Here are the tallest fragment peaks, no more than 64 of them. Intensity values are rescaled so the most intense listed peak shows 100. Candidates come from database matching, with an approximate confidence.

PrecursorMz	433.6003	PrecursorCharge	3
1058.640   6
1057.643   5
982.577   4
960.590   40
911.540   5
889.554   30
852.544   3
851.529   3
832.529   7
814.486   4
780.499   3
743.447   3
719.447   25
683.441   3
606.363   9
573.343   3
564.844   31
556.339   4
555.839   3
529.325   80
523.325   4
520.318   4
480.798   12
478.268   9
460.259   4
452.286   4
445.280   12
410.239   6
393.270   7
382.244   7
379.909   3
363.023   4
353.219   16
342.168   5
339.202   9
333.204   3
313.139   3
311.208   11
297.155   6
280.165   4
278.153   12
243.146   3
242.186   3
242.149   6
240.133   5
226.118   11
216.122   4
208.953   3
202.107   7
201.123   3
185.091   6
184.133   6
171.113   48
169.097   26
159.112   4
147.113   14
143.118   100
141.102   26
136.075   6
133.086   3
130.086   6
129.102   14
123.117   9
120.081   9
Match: AVAPAGILKSIMK (confidence 99%)
Modified residues: none; Theoretical neutral mass: 1297.7792 Da; Precursor error: -0.1 ppm; Matched intensity: 83%; Bonds covered: 10 of 12; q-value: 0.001
Ion assignments:
1058.640   6 "y10 isotope"
1057.643   5 "y10"
982.577   4 "unassigned"
960.590   40 "y9"
911.540   5 "unassigned"
889.554   30 "y8"
852.544   3 "unassigned"
851.529   3 "unassigned"
832.529   7 "y7"
814.486   4 "unassigned"
780.499   3 "unassigned"
743.447   3 "unassigned"
719.447   25 "y6"
683.441   3 "unassigned"
606.363   9 "y5"
573.343   3 "unassigned"
564.844   31 "y11++"
556.339   4 "unassigned"
555.839   3 "y11-H2O++"
529.325   80 "y10++"
523.325   4 "unassigned"
520.318   4 "y10-H2O++"
480.798   12 "y9++"
478.268   9 "y4"
460.259   4 "y4-H2O"
452.286   4 "internal PAGIL"
445.280   12 "y8++"
410.239   6 "b5"
393.270   7 "unassigned"
382.244   7 "a5"
379.909   3 "unassigned"
363.023   4 "unassigned"
353.219   16 "y10+++"
342.168   5 "unassigned"
339.202   9 "b4"
333.204   3 "unassigned"
313.139   3 "unassigned"
311.208   11 "a4"
297.155   6 "internal APAG"
280.165   4 "unassigned"
278.153   12 "y2"
243.146   3 "unassigned"
242.186   3 "internal LK"
242.149   6 "b3"
240.133   5 "internal APA"
226.118   11 "internal PAG"
216.122   4 "unassigned"
208.953   3 "unassigned"
202.107   7 "unassigned"
201.123   3 "internal SI"
185.091   6 "unassigned"
184.133   6 "unassigned"
171.113   48 "b2"
169.097   26 "internal AP"
159.112   4 "unassigned"
147.113   14 "y1"
143.118   100 "a2"
141.102   26 "internal AP-CO"
136.075   6 "unassigned"
133.086   3 "unassigned"
130.086   6 "y1-NH3"
129.102   14 "y1-H2O"
123.117   9 "unassigned"
120.081   9 "unassigned"

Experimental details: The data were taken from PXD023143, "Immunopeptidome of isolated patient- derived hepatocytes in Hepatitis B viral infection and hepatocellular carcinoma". Sampled organism(s): Homo sapiens. The sample: extract: HLA-I bound peptides (immunoprecipitation). Prep note: protease digestion skipped. Spectra were recorded on Orbitrap Fusion Lumos using HCD fragmentation.